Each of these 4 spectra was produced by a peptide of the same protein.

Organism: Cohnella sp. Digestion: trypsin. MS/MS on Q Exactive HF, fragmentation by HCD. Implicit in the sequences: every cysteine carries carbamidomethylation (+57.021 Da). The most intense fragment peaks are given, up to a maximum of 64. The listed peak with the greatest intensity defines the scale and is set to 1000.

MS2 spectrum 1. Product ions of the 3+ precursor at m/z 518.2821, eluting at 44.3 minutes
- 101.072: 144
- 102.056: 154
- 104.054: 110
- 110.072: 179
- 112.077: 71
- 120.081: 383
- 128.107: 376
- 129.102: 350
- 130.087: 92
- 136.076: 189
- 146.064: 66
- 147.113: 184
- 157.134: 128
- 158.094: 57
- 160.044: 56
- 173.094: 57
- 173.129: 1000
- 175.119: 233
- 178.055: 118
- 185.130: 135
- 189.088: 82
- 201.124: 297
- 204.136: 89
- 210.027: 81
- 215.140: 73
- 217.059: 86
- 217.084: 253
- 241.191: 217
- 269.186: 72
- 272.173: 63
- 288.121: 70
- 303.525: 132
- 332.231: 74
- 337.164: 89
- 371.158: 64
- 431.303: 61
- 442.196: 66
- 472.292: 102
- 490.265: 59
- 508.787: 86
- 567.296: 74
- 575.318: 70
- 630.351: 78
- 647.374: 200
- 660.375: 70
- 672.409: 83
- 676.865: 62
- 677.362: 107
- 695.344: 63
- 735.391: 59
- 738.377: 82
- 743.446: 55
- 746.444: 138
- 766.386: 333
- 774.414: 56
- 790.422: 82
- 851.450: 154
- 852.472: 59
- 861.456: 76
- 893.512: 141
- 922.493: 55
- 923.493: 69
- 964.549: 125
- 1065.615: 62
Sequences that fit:
1. TVSEATAFVSEVKGK, almost certain
Explained peaks:
147.113 → y1
204.136 → y2
332.231 → y3
431.303 → y4
647.374 → y6
746.444 → y7
893.512 → y8
964.549 → y9
676.865 → y13++
201.124 → b2
129.102 → y1-H2O
130.087 → y1-NH3
630.351 → y6-NH3
695.344 → b14-NH3++
173.129 → a2
288.121 → int. SEA
102.056 → E immonium
120.081 → F immonium

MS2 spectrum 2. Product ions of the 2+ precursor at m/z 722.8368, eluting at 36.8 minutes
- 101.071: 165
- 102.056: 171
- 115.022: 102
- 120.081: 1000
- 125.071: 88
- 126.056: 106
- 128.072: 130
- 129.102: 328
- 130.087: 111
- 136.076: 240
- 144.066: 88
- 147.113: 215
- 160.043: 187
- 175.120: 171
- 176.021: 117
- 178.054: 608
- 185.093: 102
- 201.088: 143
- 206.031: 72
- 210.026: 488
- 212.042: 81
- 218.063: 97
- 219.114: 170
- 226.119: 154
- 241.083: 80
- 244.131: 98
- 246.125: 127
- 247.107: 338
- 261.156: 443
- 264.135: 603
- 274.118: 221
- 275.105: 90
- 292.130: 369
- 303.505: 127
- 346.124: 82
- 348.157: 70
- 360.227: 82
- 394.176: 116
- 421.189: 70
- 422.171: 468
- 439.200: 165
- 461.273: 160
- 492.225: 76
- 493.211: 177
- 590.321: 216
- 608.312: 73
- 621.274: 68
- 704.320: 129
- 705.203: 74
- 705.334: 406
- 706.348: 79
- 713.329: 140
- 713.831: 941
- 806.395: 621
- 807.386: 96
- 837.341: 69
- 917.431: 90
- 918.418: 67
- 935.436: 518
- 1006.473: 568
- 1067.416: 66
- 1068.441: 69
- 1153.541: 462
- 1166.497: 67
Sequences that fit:
1. QYFAETDETVNK, almost certain
Explained peaks:
147.113 → y1
261.156 → y2
360.227 → y3
461.273 → y4
590.321 → y5
705.334 → y6
806.395 → y7
935.436 → y8
1006.473 → y9
1153.541 → y10
292.130 → b2
439.200 → b3
129.102 → y1-H2O
130.087 → y1-NH3
244.131 → y2-NH3
917.431 → y8-H2O
918.418 → y8-NH3
274.118 → b2-H2O
275.105 → b2-NH3
421.189 → b3-H2O
422.171 → b3-NH3
492.225 → b4-H2O
493.211 → b4-NH3
621.274 → b5-H2O
837.341 → b7-H2O
1166.497 → b10-H2O
101.071 → a1
264.135 → a2
713.831 → precursor-H2O++
201.088 → int. AE
219.114 → int. FA
346.124 → int. ETD
348.157 → int. FAE
102.056 → E immonium
120.081 → F immonium
136.076 → Y immonium

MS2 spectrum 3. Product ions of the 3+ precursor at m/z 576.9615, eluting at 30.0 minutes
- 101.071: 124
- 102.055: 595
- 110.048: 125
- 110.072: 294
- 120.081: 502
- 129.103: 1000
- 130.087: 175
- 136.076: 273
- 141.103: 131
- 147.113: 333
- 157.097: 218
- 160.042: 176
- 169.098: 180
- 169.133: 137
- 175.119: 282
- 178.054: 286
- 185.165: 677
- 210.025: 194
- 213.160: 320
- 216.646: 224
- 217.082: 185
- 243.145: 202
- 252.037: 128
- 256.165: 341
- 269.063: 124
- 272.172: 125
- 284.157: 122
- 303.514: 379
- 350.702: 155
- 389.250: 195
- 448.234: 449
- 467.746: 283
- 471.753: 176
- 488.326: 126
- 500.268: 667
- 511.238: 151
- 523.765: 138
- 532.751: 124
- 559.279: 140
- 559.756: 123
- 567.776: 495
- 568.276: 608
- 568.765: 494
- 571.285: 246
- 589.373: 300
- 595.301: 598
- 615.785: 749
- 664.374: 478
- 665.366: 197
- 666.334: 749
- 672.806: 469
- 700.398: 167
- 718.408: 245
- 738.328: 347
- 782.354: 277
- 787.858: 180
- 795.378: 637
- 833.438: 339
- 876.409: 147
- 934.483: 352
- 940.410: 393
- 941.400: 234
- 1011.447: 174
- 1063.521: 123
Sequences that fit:
1. RQYFAETDETVNKK, almost certain
Explained peaks:
147.113 → y1
389.250 → y3
488.326 → y4
589.373 → y5
718.408 → y6
833.438 → y7
934.483 → y8
467.746 → y8++
1063.521 → y9
567.776 → y10++
448.234 → b3
595.301 → b4
666.334 → b5
795.378 → b6
1011.447 → b8
129.103 → y1-H2O
130.087 → y1-NH3
700.398 → y6-H2O
350.702 → y6-H2O++
559.279 → y10-NH3++
571.285 → precursor-NH3+++
101.071 → Q immonium
102.055 → E immonium
120.081 → F immonium
136.076 → Y immonium
568.276 → y10++ iso1

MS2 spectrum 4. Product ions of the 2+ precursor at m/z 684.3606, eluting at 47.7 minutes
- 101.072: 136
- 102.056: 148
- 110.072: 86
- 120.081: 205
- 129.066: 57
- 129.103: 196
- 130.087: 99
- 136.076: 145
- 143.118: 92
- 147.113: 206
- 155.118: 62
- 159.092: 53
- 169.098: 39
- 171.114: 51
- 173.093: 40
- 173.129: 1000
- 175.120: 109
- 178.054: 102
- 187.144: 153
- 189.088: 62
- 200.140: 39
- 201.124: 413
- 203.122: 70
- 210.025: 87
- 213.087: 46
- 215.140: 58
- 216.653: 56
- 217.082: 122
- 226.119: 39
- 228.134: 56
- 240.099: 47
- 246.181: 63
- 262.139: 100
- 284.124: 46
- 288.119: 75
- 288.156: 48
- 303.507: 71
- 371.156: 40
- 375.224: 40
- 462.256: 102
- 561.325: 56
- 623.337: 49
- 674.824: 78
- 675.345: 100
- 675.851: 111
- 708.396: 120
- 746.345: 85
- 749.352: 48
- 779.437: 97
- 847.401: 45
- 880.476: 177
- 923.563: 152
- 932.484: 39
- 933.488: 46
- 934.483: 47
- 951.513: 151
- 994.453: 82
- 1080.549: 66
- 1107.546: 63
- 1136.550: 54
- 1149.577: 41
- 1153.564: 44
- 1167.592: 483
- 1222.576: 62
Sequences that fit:
1. TVSEATAFVSEVK, almost certain
Explained peaks:
147.113 → y1
246.181 → y2
375.224 → y3
462.256 → y4
561.325 → y5
708.396 → y6
779.437 → y7
880.476 → y8
951.513 → y9
1080.549 → y10
1167.592 → y11
201.124 → b2
288.156 → b3
129.103 → y1-H2O
130.087 → y1-NH3
934.483 → y9-NH3
1149.577 → y11-H2O
173.129 → a2
675.851 → precursor-NH3++
173.093 → int. AT
189.088 → int. SE-CO
217.082 → int. SE
288.119 → int. SEA
102.056 → E immonium
120.081 → F immonium

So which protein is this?
Triosephosphate isomerase (tpiA, A0ABT6TPL9, Cohnella hashimotonis).

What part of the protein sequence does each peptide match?
TVSEATAFVSEVK (16-28), TVSEATAFVSEVKGK (16-30), RQYFAETDETVNKK (99-112), QYFAETDETVNK (100-111).

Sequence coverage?
covered=29; length=251 residues; coverage=12%